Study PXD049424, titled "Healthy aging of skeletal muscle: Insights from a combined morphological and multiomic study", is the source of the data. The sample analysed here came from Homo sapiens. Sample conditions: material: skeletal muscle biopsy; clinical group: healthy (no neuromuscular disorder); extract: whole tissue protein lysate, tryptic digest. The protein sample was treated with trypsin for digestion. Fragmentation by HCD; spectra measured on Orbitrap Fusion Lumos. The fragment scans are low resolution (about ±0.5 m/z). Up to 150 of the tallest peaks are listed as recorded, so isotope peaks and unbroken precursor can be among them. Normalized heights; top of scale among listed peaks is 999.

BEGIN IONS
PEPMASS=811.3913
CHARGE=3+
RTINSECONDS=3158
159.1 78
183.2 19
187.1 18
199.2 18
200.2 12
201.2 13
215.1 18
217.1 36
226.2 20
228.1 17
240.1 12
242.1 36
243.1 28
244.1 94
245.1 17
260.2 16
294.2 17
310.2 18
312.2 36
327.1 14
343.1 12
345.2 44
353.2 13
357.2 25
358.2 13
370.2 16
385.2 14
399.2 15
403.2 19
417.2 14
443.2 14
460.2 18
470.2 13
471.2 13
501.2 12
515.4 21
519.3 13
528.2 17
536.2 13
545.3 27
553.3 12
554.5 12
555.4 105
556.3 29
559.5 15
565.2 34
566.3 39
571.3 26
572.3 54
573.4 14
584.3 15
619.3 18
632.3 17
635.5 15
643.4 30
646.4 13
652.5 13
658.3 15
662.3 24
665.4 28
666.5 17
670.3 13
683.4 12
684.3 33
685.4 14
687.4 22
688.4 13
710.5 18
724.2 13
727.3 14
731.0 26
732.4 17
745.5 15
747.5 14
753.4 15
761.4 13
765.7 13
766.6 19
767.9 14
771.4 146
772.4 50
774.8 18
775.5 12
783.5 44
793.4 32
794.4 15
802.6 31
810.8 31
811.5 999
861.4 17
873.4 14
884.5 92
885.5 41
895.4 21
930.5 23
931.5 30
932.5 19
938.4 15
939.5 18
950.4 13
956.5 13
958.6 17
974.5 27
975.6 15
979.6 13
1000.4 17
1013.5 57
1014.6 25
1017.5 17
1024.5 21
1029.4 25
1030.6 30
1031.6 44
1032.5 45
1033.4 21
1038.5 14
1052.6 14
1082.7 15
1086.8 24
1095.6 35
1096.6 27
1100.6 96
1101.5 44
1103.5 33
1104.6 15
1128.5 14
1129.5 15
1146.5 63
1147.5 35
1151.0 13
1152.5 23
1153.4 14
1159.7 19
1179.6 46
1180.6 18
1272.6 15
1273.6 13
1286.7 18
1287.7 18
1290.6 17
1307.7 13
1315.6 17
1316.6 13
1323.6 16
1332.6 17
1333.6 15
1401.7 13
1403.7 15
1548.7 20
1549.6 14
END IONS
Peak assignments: 159.1 = Imm-W; 226.2 = y(2)-H2O; 228.1 = b(2); 244.1 = y(2); 345.2 = y(3); 460.2 = b(4); 555.4 = y(5); 670.3 = b(6)-NH3; 684.3 = y(6); 685.4 = y(6) iso1; 687.4 = b(6); 688.4 = b(6) iso1; 710.5 = b(13)++; 753.4 = y(7)-H2O; 771.4 = y(7); 772.4 = y(7) iso1; 873.4 = y(16)++; 884.5 = y(8); 885.5 = y(8) iso1; 930.5 = b(9); 939.5 = b(17)++; 1000.4 = b(10)-NH3; 1013.5 = y(9); 1014.6 = y(9) iso1; 1017.5 = b(10); 1100.6 = y(10); 1101.5 = y(10) iso1; 1128.5 = b(11)-H2O; 1146.5 = b(11); 1147.5 = b(11) iso1; 1286.7 = y(11); 1287.7 = y(11) iso1; 1332.6 = b(12); 1333.6 = b(12) iso1; 1548.7 = b(14); 1549.6 = b(14) iso1
Best candidate: VKCENLGGESEWSEISEPITPK (almost certain, 99%)
PTMs: none
Molecular formula: C105H166N26O38S
Monoisotopic mass: 2431.1577 Da
Explained intensity: 29%
Bond coverage: 14 of 21
Source protein: Titin (TTN, Q8WZ42)
Location: 31826-31847
Measured neutral mass: 2431.152 Da